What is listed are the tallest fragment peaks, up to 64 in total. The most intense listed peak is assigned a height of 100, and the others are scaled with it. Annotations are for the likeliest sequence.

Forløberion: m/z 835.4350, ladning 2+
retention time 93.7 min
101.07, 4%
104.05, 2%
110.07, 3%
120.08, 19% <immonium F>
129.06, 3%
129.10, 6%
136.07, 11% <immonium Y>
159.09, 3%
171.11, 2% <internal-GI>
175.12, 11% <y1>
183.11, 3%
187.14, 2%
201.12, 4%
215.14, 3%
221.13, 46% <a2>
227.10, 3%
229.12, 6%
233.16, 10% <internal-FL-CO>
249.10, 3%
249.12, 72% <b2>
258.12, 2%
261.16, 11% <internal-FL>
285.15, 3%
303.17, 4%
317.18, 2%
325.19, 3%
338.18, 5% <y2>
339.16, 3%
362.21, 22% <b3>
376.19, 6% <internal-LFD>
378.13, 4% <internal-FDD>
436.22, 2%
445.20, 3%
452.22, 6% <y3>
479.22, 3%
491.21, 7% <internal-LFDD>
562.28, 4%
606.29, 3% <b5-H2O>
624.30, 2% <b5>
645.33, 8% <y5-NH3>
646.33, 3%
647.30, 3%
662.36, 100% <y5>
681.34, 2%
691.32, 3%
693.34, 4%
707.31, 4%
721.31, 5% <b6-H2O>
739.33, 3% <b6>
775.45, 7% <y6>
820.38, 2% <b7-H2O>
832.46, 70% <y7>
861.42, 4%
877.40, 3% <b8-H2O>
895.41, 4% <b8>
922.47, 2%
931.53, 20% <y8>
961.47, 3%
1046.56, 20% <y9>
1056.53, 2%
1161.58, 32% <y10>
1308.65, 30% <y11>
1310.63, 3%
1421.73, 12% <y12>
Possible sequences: {"TFLFDDVGIPLNYR": "secure, 99%"}
Formula: C79H116N18O22 | Theoretical neutral mass: 1668.8512 Da | Explained intensity: 84% | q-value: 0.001 | Peptide ends: one end was not made by the enzyme | Stretches of unproven order: T1-F2, P10-L11

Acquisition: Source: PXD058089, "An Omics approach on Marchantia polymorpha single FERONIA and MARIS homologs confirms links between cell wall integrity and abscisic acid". This sample is of Marchantia polymorpha origin. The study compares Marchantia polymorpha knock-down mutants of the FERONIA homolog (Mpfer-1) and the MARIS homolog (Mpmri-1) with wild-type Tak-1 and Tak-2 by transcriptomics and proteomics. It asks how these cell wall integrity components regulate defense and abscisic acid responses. The sample: run type: fraction series; material: thallus with rhizoids; pooled conditions: Tak-1, Tak-2, Mpfer-1, Mpmri-1; extract: strong cation exchange fractionation; fraction: SCX fraction 8. Proteins were cut into peptides with trypsin. How were the spectra acquired? On Q Exactive Plus, using HCD.